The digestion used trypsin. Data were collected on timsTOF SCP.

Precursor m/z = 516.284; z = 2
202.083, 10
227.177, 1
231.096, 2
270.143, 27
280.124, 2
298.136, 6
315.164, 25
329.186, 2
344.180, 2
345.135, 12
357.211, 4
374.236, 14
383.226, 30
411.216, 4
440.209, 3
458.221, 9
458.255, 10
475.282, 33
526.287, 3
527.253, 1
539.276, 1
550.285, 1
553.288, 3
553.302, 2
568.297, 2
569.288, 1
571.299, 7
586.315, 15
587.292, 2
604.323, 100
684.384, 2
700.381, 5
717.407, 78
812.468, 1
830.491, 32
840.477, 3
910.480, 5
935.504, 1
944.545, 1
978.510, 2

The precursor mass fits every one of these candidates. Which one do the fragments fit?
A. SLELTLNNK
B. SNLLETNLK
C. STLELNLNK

Choice B (SNLLETNLK). Matched ions (b and y): 1 for A, 8 for B and 2 for C.

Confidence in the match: high
Explained peaks: y(3) = 374.236, y(4) = 475.282, y(5) = 604.323, y(6) = 717.407, y(7) = 830.491, y(8) = 944.545, b(2) = 202.083, b(3) = 315.164, y(3)-NH3 = 357.211, y(4)-NH3 = 458.255, y(5)-H2O = 586.315, y(5)-NH3 = 587.292, y(6)-NH3 = 700.381, b(3)-NH3 = 298.136, b(4)-NH3 = 411.216, b(5)-H2O = 539.276, int(ET) = 231.096, int(LET) = 344.180, int(ETN) = 345.135, int(LETN) = 458.221